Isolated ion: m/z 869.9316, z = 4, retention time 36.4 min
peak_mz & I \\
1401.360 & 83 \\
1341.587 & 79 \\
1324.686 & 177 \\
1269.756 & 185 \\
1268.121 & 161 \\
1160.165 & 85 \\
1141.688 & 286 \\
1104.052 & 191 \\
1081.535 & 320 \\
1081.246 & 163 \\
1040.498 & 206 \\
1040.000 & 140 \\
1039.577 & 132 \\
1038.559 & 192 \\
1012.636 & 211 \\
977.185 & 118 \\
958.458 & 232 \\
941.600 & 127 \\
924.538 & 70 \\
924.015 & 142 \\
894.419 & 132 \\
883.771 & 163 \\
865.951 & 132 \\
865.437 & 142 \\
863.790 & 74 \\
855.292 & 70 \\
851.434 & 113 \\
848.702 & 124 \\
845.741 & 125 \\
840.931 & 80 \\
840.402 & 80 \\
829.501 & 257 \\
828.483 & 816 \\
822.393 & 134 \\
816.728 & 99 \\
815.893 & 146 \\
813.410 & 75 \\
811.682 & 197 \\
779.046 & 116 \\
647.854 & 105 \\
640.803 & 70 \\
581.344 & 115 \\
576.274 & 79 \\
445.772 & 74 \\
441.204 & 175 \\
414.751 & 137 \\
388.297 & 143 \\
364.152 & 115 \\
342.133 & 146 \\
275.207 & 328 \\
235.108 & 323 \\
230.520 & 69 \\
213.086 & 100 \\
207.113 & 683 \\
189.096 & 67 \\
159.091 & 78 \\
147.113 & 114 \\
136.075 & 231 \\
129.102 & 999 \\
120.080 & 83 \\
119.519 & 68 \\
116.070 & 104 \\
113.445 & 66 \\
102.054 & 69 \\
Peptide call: SFEGKTDRTEEWYGTQYKQEAIPDEVIKK with an M+1 precursor, fairly confident, 90%
PTMs: none; Molecular formula: C155H235N39O52; Calculated monoisotopic mass: 3474.6943 Da; Bond coverage: 10 of 28; Source protein: Insulin-degrading enzyme (IDE, P14735); Residues: 484-512; Taxon: Homo sapiens; Residues the ladder does not order: S1-F2, G4-E10, W12-Y13, G14-T15, Q16-I22, P23-V26
Labelled peaks:
147.113,y1
275.207,y2
388.297,y3
828.483,y7
414.751,y7²⁺
924.015,y16²⁺
235.108,b2
364.152,b3
576.274,b10²⁺
640.803,b11²⁺
894.419,b15²⁺
129.102,y1-H2O
924.538,y8-NH3
207.113,a2
865.437,precursor-NH3⁴⁺
342.133,int. PDE
441.204,int. PDEV
102.054,imm E
120.080,imm F
136.075,imm Y
159.091,imm W

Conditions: The material is from Homo sapiens. Cleaved with trypsin. Fragmentation: HCD.